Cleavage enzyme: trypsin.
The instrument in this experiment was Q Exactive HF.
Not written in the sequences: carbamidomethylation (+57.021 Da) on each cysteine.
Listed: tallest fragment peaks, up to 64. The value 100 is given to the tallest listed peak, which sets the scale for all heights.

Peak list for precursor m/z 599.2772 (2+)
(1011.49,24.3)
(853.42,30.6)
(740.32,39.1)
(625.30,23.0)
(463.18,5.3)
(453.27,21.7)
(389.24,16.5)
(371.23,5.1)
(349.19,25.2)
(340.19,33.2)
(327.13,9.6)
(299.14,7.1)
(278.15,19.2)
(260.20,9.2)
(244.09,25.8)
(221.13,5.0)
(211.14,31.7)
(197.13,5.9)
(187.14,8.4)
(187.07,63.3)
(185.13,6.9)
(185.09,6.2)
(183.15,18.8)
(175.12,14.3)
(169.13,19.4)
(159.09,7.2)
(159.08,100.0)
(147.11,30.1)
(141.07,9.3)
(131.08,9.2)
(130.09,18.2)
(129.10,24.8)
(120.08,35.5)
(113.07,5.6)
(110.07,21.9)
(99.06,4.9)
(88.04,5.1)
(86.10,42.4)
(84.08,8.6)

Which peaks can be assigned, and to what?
{"147.11": "y1+ +K", "278.15": "y2+ +M", "349.19": "y3+ +A", "625.30": "y5+ +FE", "740.32": "y6+ +D", "853.42": "y7+ +L", "1011.49": "y9+ +GT", "187.07": "b2+ +DA", "244.09": "b3+ +G", "129.10": "y1-H2O+", "130.09": "y1-NH3+", "327.13": "b4-H2O+", "88.04": "a1+", "159.08": "a2+", "463.18": "internal-DFEA", "84.08": "imm(K-NH3)", "86.10": "imm(L/I)", "120.08": "imm(F)"}

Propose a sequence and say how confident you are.
- DAGTLDFEAMK, firm

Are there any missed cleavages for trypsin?
Missed cleavages: none.

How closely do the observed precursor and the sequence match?
Calc. m/z 599.2764, error +1.3 ppm.

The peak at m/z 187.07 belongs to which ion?
mz=187.07; ion=b2+; description=the first 2 residues (DA), charge 1+

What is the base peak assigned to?
It is a2+ at m/z 159.08: the first 2 residues (DA), charge 1+, minus CO.